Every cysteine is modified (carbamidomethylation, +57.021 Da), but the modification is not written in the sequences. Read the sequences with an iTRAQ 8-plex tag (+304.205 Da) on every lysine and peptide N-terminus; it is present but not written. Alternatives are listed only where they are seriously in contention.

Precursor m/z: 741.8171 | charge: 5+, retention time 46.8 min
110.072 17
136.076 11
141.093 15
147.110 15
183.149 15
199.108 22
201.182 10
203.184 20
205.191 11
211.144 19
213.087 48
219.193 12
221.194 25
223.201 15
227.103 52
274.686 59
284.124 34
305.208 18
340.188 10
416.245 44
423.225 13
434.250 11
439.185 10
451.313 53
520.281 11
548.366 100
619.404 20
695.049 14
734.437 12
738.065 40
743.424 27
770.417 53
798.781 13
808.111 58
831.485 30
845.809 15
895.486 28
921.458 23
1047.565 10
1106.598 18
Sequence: EWSVDIHGEKPPVEPIILPEPDAPK [99%]
Modified residues: only the fixed ones
Calculated monoisotopic mass: 3704.0593 Da
Share of listed intensity explained: 79%
Protein: Sphingomyelin phosphodiesterase (C7M84_010763, A0A423T323)
Measured neutral mass: 3704.049 Da
Residues the ladder does not order: W2-D5, I6-K10, P11-V13, L18-E20
Fragment assignments:
H immonium	110.07
internal PI-CO	183.15
internal EP-CO	199.11
internal PI	211.14
internal PD	213.09
internal EP	227.10
y2^2	274.69
internal PDA	284.12
internal EPI	340.19
y5^2	416.25
internal PPVE	423.23
b1	434.25
y1	451.31
y7-H2O^2	520.28
y2	548.37
y3	619.40
b13^3	695.05
y4	734.44
b14^3	738.07
b15^3	770.42
b16^3	808.11
y5	831.49
b17^3	845.81
b10^2	895.49
b5	921.46
b14^2	1106.60

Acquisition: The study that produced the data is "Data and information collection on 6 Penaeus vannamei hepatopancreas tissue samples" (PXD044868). This sample is of Penaeus vannamei origin. Sample conditions: material: hepatopancreas; treatment: white spot syndrome virus infection; time: 12 h post infection. The proteins had been digested by trypsin. The instrument was Q Exactive HF.